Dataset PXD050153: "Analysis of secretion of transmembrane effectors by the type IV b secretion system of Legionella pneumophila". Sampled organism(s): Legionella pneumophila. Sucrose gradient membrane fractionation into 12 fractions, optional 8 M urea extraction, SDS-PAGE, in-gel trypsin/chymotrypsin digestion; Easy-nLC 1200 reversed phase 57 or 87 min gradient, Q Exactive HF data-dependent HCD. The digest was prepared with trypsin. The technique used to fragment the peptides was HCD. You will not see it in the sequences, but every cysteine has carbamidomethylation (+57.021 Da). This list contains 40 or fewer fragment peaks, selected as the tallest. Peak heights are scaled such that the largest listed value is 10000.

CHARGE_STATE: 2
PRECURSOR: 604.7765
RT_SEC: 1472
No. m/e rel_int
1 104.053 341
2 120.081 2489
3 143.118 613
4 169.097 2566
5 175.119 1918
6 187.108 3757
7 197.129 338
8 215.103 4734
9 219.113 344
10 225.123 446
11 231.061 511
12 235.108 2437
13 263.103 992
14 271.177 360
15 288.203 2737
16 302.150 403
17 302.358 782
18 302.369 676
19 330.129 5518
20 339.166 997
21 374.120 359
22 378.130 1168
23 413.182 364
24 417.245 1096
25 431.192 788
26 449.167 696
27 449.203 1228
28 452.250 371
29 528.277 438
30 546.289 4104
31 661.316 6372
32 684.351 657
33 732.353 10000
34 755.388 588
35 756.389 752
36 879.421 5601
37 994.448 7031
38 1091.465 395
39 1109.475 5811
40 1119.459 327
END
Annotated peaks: {"732.353": "y6", "994.448": "y8", "661.316": "y5", "1109.475": "y9", "879.421": "y7", "330.129": "b3", "215.103": "b2", "546.289": "y4", "187.108": "a2", "288.203": "y2", "120.081": "imm F", "235.108": "int(DF-CO)", "175.119": "y1", "378.130": "int(DDF)", "417.245": "y3", "263.103": "int(DF)", "449.167": "int(DDFA)", "231.061": "int(DD)", "528.277": "y4-H2O", "1091.465": "y9-H2O", "271.177": "y2-NH3", "374.120": "int(DEE)", "219.113": "int(FA)"}
First choice: VDDFADEELR, probability 99%
PTMs: none; Monoisotopic mass: 1207.5357 Da; Matched intensity: 85%; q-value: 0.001; Measured neutral mass: 1207.538 Da; Order not shown by the fragments: none